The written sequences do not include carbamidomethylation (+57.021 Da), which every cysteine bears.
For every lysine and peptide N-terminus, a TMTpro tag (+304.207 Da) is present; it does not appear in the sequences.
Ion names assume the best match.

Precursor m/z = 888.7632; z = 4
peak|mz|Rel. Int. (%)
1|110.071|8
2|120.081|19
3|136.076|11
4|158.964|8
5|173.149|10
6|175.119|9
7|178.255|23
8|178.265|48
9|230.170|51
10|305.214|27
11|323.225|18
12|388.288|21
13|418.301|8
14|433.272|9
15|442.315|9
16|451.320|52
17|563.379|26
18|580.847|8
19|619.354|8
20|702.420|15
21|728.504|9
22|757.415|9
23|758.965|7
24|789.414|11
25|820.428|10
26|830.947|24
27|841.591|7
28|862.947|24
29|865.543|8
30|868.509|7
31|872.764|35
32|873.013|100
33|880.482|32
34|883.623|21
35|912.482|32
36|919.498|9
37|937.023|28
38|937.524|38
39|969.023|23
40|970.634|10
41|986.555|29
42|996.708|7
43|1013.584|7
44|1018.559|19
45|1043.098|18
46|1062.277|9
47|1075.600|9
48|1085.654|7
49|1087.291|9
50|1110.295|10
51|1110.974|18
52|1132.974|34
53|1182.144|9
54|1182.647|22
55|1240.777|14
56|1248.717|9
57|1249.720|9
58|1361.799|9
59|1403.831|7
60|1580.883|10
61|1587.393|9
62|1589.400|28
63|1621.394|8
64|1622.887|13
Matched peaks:
* 451.320 = y1+
* 883.623 = y2+
* 442.315 = y2++
* 996.708 = y3+
* 563.379 = y4++
* 1240.777 = y5+
* 1403.831 = y6+
* 702.420 = y6++
* 758.965 = y7++
* 433.272 = b2+
* 619.354 = b3+
* 820.428 = b5+
* 919.498 = b6+
* 789.414 = b13++
* 862.947 = b14++
* 912.482 = b15++
* 969.023 = b16++
* 1018.559 = b17++
* 1587.393 = y23-NH3++
* 872.764 = prec-CH4SO++++
* 120.081 = imm F
* 136.076 = imm Y
* 305.214 = intact tag
* 873.013 = prec-CH4SO++++ isotope
Likeliest peptide: GAWSNVLRGM(+15.99)GGAFVLVLYDEIKK
Confidence in the match: 0.99
Modified residues: oxidation on M10; Mass error: +2.3 ppm; Intensity explained: 44%; Bonds covered: 15 of 23; Observed mass: 3551.024 Da; Residues whose order the peaks leave open: G1-A2, S4-N5, L7-A13

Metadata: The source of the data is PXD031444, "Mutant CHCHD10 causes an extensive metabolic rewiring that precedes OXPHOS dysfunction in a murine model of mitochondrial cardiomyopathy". In terms of species, the sample is from Mus musculus. Conditions of this sample: material: heart. The enzyme used for digestion was trypsin. For these measurements the instrument was Orbitrap Fusion Lumos and fragmentation was done by HCD.